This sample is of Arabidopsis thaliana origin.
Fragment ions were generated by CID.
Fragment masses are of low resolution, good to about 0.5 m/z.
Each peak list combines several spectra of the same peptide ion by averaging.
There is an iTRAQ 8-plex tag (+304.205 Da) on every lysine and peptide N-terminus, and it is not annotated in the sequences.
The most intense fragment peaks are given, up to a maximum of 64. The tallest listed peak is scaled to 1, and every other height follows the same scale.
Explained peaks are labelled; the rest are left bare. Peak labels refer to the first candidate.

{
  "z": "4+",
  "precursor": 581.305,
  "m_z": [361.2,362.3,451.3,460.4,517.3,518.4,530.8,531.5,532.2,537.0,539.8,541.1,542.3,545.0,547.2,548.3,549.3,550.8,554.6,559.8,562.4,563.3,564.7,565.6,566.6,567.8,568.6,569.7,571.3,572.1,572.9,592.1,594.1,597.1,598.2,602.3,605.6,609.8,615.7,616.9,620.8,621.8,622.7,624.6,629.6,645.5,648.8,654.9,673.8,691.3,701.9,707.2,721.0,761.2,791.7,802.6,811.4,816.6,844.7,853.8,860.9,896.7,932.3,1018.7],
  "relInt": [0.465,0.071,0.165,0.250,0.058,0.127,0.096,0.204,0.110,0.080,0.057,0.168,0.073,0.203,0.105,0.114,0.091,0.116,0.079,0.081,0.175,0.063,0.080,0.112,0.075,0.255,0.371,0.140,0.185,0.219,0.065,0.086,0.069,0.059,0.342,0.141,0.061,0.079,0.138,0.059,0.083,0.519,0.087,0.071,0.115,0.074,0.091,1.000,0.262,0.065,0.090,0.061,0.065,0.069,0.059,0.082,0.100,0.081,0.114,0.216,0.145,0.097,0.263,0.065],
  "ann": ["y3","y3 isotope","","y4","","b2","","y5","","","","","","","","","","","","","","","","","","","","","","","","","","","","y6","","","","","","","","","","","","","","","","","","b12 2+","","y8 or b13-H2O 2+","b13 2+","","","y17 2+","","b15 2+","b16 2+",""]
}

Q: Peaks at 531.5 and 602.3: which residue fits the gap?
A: The gap amounts to 70.8; the matching residue is alanine (A) at residue mass 71.0.

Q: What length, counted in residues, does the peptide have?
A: 20 amino acid residues.

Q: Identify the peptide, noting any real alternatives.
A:
1. NVVDGSTTFHSATVAAVGER: 99%

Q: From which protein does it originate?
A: Pectinesterase/pectinesterase inhibitor 3 (PME3, O49006), residues 349 to 368 (not unique: other genes encoding it, 1).

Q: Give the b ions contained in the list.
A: b2, b12, b13, b15 and b16.

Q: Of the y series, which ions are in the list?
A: y3, y4, y5, y6 and y17.